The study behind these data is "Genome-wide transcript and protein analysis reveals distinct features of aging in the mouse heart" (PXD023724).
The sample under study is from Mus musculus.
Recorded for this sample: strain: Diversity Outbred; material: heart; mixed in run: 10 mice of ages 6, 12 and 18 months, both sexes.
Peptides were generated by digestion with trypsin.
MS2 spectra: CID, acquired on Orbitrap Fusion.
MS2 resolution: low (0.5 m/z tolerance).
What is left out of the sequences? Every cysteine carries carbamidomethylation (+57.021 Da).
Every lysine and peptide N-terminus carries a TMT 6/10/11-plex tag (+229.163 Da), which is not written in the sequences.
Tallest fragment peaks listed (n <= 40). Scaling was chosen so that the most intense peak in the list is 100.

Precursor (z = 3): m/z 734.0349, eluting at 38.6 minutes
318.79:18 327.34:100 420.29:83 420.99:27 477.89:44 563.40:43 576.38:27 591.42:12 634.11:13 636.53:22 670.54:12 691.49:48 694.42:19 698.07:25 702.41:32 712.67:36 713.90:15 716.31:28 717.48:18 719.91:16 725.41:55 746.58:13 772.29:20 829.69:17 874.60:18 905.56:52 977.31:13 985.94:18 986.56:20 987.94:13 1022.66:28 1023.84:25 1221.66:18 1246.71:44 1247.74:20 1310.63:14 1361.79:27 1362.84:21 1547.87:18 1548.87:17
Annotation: 327.34 (b1); 420.29 (y7²⁺); 477.89 (y8²⁺); 636.53 (y5-NH3); 746.58 (b5); 874.60 (b6); 1246.71 (b10); 1247.74 (b10 M+1); 1361.79 (b11); 1362.84 (b11 M+1); 1547.87 (b13); 1548.87 (b13 M+1)
Candidates: {"PSGFQQIGSDDGEPPRQR": "90%"}
PTMs: only the fixed ones; Formula: C90[13C]4H147N28[15N]O32; Precursor mass error: -1.9 ppm; Intensity explained: 38%; Cleavages seen: 6 of 17; Protein: Solute carrier family 2, facilitated glucose transporter member 4 (Slc2a4, P14142); Position in protein: 2-19; Taxon: Mus musculus; Measured neutral mass: 2199.083 Da